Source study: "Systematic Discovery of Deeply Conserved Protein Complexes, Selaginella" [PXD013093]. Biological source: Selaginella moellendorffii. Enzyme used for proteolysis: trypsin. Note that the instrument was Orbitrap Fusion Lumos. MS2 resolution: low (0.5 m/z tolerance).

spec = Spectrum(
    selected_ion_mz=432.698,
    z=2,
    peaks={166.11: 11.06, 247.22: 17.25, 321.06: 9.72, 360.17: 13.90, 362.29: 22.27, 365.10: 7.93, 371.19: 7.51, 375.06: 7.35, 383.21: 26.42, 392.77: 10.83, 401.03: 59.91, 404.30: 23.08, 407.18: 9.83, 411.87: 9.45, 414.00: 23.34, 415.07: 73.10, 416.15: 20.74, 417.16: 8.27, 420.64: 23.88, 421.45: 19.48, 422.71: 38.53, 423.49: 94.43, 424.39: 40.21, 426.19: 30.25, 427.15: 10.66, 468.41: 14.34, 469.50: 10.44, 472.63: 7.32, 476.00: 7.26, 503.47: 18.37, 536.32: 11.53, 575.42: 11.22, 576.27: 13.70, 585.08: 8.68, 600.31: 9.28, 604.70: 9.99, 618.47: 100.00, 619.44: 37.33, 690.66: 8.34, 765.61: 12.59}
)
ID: VM[Oxidation]DVNDR 99%
Molecular formula: C33H57N11O14S
Theoretical neutral mass: 863.3807 Da
Explained intensity: 40%
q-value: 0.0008
Annotation: 247.22: b2, 362.29: b3, 383.21: y6++, 404.30: y3, 423.49: precursor-H2O++, 503.47: y4, 575.42: b5, 618.47: y5, 619.44: y5 iso1, 765.61: y6